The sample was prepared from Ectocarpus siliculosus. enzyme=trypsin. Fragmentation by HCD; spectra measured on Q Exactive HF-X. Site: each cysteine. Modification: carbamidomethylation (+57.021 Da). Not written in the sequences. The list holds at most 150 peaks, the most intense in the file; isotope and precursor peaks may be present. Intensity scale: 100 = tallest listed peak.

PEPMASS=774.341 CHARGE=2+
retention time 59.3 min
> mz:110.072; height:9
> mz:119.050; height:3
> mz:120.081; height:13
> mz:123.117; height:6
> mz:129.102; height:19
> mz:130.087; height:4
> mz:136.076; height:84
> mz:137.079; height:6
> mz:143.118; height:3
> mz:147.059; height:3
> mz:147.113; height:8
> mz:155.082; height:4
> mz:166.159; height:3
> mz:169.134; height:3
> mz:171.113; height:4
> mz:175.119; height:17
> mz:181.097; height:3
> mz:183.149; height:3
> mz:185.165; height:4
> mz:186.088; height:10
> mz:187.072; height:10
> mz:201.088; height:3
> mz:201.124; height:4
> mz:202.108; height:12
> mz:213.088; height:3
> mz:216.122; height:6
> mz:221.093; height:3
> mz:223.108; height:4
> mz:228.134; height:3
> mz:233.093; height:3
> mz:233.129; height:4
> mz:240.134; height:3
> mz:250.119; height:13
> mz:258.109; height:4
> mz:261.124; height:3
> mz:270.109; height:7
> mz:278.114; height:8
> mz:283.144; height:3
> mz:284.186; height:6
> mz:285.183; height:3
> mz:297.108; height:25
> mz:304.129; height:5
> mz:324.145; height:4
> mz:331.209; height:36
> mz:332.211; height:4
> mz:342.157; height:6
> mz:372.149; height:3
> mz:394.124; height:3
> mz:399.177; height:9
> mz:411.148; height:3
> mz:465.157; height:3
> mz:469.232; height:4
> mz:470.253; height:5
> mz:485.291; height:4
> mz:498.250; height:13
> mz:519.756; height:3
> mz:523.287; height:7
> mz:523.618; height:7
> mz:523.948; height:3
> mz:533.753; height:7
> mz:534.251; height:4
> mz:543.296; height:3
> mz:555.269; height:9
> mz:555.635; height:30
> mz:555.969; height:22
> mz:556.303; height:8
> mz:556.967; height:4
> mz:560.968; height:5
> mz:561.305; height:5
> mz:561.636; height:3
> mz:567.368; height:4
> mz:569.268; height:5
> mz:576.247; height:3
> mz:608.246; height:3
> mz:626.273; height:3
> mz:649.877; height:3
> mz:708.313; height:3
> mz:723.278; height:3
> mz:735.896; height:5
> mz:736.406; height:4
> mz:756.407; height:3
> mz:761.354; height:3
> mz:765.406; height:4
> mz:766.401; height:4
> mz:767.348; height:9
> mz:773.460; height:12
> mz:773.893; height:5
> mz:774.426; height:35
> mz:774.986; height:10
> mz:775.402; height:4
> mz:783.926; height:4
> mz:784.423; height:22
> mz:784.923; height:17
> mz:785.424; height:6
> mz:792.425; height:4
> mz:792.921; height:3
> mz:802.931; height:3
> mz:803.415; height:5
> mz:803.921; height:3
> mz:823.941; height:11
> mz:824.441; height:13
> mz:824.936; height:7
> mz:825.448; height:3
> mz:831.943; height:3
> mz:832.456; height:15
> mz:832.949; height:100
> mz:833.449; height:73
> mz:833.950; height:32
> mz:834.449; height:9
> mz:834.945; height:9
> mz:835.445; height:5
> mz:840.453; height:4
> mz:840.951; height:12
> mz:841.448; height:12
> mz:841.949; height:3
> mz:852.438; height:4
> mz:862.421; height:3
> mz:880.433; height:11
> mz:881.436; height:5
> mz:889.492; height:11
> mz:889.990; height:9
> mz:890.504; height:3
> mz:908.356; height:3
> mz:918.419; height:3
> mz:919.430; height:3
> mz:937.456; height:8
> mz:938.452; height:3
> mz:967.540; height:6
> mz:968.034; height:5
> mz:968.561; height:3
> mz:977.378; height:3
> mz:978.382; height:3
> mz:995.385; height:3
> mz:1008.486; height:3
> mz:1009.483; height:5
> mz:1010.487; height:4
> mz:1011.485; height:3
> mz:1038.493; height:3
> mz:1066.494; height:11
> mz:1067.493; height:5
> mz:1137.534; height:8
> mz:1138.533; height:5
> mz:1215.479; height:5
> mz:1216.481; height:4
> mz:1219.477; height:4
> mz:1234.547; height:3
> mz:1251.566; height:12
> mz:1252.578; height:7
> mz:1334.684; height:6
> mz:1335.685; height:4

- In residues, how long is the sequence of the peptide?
  Its length is 15 residues.

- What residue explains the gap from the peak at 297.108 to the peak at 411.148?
  A residue mass of 114.043, that of asparagine (N), matches the observed gap of 114.040.

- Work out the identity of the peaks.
  y2 (297.11) | y3 (411.15) | b3 (342.16) | b4 (399.18) | b5 (498.25) | b6 (555.27) | b8 (767.35) | b9 (880.43) | b10 (937.46) | b10++ (469.23) | b11 (1066.49) | b11++ (533.75) | b12 (1137.53) | b12++ (569.27) | b13 (1251.57) | y3-NH3 (394.12) | y4-NH3 (465.16) | b3-H2O (324.15) | b9-H2O (862.42) | b13-NH3 (1234.55) | a5 (470.25) | a9 (852.44) | internal GEA (258.11) | internal GPD (270.11) | internal GEAN (372.15) | immonium H (110.07) | immonium F (120.08) | immonium Y (136.08) | immonium Y iso1 (137.08) | b11++ iso1 (534.25) | b9 iso1 (881.44) | b10 iso1 (938.45) | b11 iso1 (1067.49) | b12 iso1 (1138.53) | b13 iso1 (1252.58)

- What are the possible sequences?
    GFHGVGPDLGEANYD (almost certain)

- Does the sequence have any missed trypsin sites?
  No, none.

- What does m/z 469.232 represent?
  m/z 469.232 is assigned as b10++, that is, the first 10 residues (GFHGVGPDLG), charge 2+.

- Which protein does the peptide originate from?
  Spondin domain-containing protein (Esi_0057_0084, D7G4K4), residues 191 to 205; number of other genes with the same peptide: 2.